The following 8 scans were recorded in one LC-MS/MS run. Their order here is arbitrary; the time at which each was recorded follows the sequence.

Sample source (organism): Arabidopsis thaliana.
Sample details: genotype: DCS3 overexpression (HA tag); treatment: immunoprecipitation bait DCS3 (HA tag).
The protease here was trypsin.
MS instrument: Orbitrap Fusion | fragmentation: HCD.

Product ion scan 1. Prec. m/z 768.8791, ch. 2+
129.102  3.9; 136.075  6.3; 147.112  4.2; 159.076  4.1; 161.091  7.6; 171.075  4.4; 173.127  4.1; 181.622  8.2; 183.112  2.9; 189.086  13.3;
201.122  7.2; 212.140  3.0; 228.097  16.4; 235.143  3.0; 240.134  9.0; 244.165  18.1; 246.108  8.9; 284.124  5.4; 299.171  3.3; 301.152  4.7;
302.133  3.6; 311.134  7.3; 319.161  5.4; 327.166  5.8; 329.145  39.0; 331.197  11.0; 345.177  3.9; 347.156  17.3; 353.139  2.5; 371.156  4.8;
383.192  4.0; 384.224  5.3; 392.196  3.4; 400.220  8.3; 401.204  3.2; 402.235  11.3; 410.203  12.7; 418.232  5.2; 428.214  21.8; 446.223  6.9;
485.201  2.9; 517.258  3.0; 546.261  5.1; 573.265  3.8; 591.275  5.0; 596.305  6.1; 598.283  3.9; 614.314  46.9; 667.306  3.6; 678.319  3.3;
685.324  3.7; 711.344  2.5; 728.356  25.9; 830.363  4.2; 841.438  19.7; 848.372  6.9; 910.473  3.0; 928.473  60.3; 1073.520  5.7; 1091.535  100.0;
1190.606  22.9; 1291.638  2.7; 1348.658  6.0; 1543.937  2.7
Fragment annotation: 147.112 y1 | 244.165 y2 | 331.197 y3 | 402.235 y4 | 517.258 y5 | 614.314 y6 | 728.356 y7 | 841.438 y8 | 928.473 y9 | 1091.535 y10 | 1190.606 y11 | 1291.638 y12 | 189.086 b2 | 246.108 b3 | 347.156 b4 | 446.223 b5 | 129.102 y1-H2O | 384.224 y4-H2O | 596.305 y6-H2O | 1073.520 y10-H2O | 171.075 b2-H2O | 228.097 b3-H2O | 329.145 b4-H2O | 428.214 b5-H2O | 591.275 b6-H2O | 161.091 a2 | 319.161 a4 | 418.232 a5 | 159.076 int GT | 173.127 int TV-CO | 183.112 int TV-H2O | 201.122 int TV | 284.124 int PDA | 345.177 int SGTV | 371.156 int PDAS | 136.075 Y immonium
Sequence: TSGTVYSLNPDASPK (confident)
Elution time: 49.8 minutes

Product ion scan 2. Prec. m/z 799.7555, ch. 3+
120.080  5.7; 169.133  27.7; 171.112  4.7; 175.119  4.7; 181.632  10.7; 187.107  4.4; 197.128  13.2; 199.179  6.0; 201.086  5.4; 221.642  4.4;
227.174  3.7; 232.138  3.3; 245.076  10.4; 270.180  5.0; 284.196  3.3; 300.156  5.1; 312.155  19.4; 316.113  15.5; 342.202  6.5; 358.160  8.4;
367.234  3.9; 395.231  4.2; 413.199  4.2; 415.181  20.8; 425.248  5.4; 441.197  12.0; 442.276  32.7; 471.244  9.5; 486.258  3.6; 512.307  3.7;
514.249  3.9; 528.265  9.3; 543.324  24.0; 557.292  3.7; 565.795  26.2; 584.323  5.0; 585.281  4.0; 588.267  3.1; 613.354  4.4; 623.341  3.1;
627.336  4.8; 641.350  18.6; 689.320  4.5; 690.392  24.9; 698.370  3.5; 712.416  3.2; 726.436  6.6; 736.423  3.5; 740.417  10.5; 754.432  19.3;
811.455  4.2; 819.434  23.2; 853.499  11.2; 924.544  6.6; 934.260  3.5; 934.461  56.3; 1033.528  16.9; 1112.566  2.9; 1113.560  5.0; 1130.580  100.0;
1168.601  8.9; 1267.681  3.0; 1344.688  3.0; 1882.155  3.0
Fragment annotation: 175.119 y1 | 232.138 y2 | 442.276 y4 | 221.642 y4++ | 543.324 y5 | 690.392 y6 | 819.434 y7 | 934.461 y8 | 1033.528 y9 | 1130.580 y10 | 565.795 y10++ | 1344.688 y12 | 227.174 b2 | 342.202 b3 | 471.244 b4 | 584.323 b5 | 641.350 b6 | 754.432 b7 | 853.499 b8 | 924.544 b9 | 1168.601 b11 | 1267.681 b12 | 425.248 y4-NH3 | 1112.566 y10-H2O | 1113.560 y10-NH3 | 623.341 b6-H2O | 736.423 b7-H2O | 199.179 a2 | 613.354 a6 | 726.436 a7 | 169.133 int VP-CO | 171.112 int LG | 197.128 int VP | 201.086 int AE | 245.076 int DE | 270.180 int GIV | 284.196 int LGI | 300.156 int ELG | 312.155 int DVP | 316.113 int AED | 358.160 int LDE | 415.181 int DELG | 441.197 int EDVP | 588.267 int PVDEF | 120.080 F immonium
Sequence: LLDELGIVAEDVPVDEFTPLGR (confident)
Elution time: 115.0 minutes

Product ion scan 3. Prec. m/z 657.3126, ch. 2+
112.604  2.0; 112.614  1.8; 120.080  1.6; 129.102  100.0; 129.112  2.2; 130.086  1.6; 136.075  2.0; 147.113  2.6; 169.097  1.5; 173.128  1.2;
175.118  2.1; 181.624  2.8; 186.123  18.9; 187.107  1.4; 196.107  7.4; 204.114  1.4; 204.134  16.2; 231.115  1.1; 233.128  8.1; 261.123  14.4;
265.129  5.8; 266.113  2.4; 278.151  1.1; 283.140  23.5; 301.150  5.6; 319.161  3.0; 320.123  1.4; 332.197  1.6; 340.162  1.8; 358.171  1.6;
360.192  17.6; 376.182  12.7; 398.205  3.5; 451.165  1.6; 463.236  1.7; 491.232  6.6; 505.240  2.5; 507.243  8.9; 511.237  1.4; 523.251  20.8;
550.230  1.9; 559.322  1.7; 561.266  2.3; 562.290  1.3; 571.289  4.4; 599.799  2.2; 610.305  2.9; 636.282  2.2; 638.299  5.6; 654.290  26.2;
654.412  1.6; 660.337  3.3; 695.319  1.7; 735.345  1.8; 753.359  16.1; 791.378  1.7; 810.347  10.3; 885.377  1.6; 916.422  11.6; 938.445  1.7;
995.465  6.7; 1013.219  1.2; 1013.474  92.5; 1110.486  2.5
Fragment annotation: 147.113 y1 | 204.134 y2 | 319.161 y3 | 376.182 y4 | 523.251 y5 | 654.290 y6 | 753.359 y7 | 916.422 y8 | 1013.474 y9 | 507.243 y9++ | 571.289 y10++ | 599.799 y11++ | 301.150 b3 | 398.205 b4 | 561.266 b5 | 660.337 b6 | 791.378 b7 | 938.445 b8 | 995.465 b9 | 1110.486 b10 | 129.102 y1-H2O | 130.086 y1-NH3 | 186.123 y2-H2O | 187.107 y2-NH3 | 358.171 y4-H2O | 505.240 y5-H2O | 636.282 y6-H2O | 735.345 y7-H2O | 283.140 b3-H2O | 231.115 int VM | 233.128 int PY-CO | 261.123 int PY | 320.123 int FGD | 360.192 int PYV | 451.165 int MFGD | 491.232 int PYVM | 638.299 int PYVMF | 695.319 int PYVMFG | 120.080 F immonium | 136.075 Y immonium
Sequence: DGKPYVMFGDGK (confident)
Elution time: 49.7 minutes

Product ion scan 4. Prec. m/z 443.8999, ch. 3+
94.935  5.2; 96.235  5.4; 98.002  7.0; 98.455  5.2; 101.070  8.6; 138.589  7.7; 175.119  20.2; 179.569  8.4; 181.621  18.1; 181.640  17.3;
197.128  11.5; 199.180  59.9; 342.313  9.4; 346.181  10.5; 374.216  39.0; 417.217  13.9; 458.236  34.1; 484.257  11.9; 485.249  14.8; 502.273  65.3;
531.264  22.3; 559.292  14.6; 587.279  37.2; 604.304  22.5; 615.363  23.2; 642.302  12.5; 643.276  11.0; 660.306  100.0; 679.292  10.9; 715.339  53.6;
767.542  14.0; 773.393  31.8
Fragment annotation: 175.119 y1 | 374.216 y3 | 502.273 y4 | 615.363 y5 | 458.236 b4 | 587.279 b5 | 715.339 b6 | 485.249 y4-NH3 | 101.070 Q immonium
Sequence: RATEEQIQAQR (confident)
Elution time: 15.9 minutes

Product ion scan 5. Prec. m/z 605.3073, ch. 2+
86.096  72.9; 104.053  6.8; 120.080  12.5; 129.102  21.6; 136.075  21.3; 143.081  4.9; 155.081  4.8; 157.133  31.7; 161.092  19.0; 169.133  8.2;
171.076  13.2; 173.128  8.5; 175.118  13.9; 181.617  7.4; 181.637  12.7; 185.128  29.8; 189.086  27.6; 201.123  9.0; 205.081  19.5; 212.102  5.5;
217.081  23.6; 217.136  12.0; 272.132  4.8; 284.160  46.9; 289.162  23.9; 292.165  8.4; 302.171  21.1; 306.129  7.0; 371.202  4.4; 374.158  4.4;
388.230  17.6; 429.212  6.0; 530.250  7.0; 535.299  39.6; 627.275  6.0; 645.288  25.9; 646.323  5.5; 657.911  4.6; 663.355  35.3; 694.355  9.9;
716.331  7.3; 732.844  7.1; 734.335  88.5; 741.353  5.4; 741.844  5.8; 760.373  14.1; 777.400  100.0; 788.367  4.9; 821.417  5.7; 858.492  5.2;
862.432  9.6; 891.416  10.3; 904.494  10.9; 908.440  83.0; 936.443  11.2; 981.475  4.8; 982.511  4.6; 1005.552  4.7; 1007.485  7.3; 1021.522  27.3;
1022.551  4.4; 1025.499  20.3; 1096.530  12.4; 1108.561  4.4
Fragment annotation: 175.118 y1 | 289.162 y2 | 388.230 y3 | 535.299 y4 | 663.355 y5 | 777.400 y6 | 908.440 y7 | 1021.522 y8 | 1108.561 y9 | 189.086 b2 | 302.171 b3 | 272.132 y2-NH3 | 371.202 y3-NH3 | 760.373 y6-NH3 | 891.416 y7-NH3 | 171.076 b2-H2O | 284.160 b3-H2O | 161.092 a2 | 173.128 int SL-CO | 201.123 int SL | 86.096 L/I immonium | 104.053 M immonium | 120.080 F immonium
Sequence: TSLMNQFVNR (confident)
Elution time: 63.6 minutes

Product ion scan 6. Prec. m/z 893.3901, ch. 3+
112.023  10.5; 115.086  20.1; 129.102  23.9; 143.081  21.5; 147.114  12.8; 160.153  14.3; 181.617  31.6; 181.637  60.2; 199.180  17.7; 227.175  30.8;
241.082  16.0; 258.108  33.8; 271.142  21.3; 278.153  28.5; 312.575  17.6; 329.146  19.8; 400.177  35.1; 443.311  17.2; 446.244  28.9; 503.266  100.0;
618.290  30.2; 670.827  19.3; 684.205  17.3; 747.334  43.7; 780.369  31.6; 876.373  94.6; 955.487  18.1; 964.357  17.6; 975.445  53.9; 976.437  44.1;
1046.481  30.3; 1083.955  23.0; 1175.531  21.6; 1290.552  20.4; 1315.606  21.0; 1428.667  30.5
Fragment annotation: 147.114 y1 | 278.153 y2 | 446.244 y4 | 503.266 y5 | 618.290 y6 | 747.334 y7 | 876.373 y8 | 975.445 y9 | 1046.481 y10 | 1175.531 y11 | 1290.552 y12 | 143.081 b2 | 271.142 b3 | 400.177 b4 | 129.102 y1-H2O | 115.086 a2 | 258.108 int QE | 329.146 int AQE
Sequence: AAQELSETKEDGEDEAVEEDGPAMK (confident)
Elution time: 49.4 minutes

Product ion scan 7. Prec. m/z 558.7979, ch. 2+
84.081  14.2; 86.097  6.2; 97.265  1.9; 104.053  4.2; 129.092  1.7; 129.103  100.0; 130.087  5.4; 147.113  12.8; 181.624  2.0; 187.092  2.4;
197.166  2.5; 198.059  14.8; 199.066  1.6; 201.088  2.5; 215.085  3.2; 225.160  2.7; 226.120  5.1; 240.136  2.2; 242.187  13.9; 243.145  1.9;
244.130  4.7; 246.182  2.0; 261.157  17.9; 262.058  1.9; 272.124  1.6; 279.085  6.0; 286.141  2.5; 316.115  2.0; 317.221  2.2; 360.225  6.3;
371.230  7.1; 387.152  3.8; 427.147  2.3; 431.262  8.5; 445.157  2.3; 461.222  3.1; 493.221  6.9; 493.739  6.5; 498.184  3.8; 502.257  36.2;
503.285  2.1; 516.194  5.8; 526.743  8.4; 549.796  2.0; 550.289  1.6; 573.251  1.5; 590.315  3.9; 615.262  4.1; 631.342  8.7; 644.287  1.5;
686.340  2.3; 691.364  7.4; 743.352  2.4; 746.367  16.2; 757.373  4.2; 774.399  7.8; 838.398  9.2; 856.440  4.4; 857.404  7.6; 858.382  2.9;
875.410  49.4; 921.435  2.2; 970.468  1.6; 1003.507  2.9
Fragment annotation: 147.113 y1 | 261.157 y2 | 360.225 y3 | 431.262 y4 | 631.342 y6 | 746.367 y7 | 875.410 y8 | 1003.507 y9 | 502.257 y9++ | 242.187 b2 | 371.230 b3 | 686.340 b6 | 757.373 b7 | 856.440 b8 | 129.103 y1-H2O | 130.087 y1-NH3 | 243.145 y2-H2O | 244.130 y2-NH3 | 857.404 y8-H2O | 858.382 y8-NH3 | 493.739 y9-NH3++ | 225.160 b2-NH3 | 549.796 precursor-H2O++ | 550.289 precursor-NH3++ | 201.088 int AE | 272.124 int AEA | 316.115 int EDA | 387.152 int DAEA | 445.157 int EDAE | 84.081 K-NH3 immonium | 86.097 L/I immonium
Sequence: LKEDAEAVNK (confident)
Elution time: 15.7 minutes

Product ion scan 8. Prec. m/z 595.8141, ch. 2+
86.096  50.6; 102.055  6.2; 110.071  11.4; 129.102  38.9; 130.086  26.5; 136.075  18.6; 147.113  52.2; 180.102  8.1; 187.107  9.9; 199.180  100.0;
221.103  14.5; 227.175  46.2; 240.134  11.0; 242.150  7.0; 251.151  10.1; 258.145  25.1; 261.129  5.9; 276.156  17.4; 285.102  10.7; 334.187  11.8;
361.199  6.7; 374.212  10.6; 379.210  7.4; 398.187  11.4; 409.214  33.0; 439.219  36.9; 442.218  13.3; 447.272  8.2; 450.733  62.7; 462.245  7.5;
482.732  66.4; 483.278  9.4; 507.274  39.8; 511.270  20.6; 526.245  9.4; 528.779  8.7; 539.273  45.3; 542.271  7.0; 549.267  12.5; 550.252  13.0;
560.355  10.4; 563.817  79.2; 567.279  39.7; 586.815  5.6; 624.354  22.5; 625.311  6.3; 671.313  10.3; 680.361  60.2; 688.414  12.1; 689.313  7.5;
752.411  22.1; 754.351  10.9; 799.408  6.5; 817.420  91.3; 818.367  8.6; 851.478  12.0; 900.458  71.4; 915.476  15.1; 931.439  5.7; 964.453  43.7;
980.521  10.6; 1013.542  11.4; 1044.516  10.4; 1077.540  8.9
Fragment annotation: 147.113 y1 | 276.156 y2 | 439.219 y3 | 567.279 y4 | 680.361 y5 | 817.420 y6 | 409.214 y6++ | 964.453 y7 | 482.732 y7++ | 1077.540 y8 | 539.273 y8++ | 227.175 b2 | 374.212 b3 | 511.270 b4 | 624.354 b5 | 752.411 b6 | 915.476 b7 | 1044.516 b8 | 129.102 y1-H2O | 130.086 y1-NH3 | 258.145 y2-H2O | 549.267 y4-H2O | 550.252 y4-NH3 | 799.408 y6-H2O | 900.458 y7-CH4SO | 450.733 y7-CH4SO++ | 1013.542 y8-CH4SO | 507.274 y8-CH4SO++ | 447.272 b4-CH4SO | 560.355 b5-CH4SO | 688.414 b6-CH4SO | 851.478 b7-CH4SO | 980.521 b8-CH4SO | 199.180 a2 | 483.278 a4 | 563.817 precursor-CH4SO++ | 586.815 precursor-H2O++ | 242.150 int LQ | 251.151 int HL | 261.129 int LM[+15.9949] | 285.102 int M[+15.9949]H | 379.210 int HLQ | 398.187 int LM[+15.9949]H | 526.245 int M[+15.9949]HLQ | 542.271 int HLQY | 86.096 L/I immonium | 102.055 E immonium | 110.071 H immonium | 136.075 Y immonium
Sequence: LLM[+15.9949]HLQYEK (confident)
Elution time: 34.5 minutes